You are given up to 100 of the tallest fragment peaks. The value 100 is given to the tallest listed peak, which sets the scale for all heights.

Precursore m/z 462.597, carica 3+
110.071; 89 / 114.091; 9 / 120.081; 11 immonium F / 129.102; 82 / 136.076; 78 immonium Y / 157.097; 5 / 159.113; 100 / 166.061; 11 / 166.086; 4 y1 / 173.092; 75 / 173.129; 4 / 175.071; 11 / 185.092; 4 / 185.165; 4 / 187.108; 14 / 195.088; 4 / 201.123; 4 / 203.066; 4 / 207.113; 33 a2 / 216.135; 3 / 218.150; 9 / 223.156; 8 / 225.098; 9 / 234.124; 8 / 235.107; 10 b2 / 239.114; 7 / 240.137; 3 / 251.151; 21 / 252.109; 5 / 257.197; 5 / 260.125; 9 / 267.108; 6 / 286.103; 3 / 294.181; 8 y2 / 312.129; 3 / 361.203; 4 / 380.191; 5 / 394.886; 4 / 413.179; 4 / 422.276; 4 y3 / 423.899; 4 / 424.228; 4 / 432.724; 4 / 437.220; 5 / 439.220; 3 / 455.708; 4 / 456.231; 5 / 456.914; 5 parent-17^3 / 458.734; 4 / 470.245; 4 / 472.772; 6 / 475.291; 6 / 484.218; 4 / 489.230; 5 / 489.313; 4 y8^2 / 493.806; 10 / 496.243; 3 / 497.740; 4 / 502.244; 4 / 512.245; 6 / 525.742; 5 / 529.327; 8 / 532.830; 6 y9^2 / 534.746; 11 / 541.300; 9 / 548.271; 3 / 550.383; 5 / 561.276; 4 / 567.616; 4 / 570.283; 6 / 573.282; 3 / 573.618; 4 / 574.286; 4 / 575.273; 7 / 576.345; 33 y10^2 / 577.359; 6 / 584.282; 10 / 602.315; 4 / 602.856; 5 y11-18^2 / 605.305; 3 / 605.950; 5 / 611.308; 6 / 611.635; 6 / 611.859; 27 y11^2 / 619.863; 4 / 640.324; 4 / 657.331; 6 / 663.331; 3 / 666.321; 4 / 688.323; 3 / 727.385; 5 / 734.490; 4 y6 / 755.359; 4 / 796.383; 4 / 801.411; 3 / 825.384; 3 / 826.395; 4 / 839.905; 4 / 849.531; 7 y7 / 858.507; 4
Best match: YASSKDAIKKKF (firm, 99%)
Elemental formula: C64H104N16O18; Monoisotopic mass: 1384.7715 Da; Share of listed intensity explained: 23%; Bond coverage: 9 of 11; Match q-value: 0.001

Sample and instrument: Species listed for the study: Escherichia coli and Homo sapiens. Sample conditions: strain: A549; material: cells. The spectra come from peptides that were not subjected to protease digestion. Mass spectrometer: Orbitrap Exploris 480. Fragmentation method: HCD.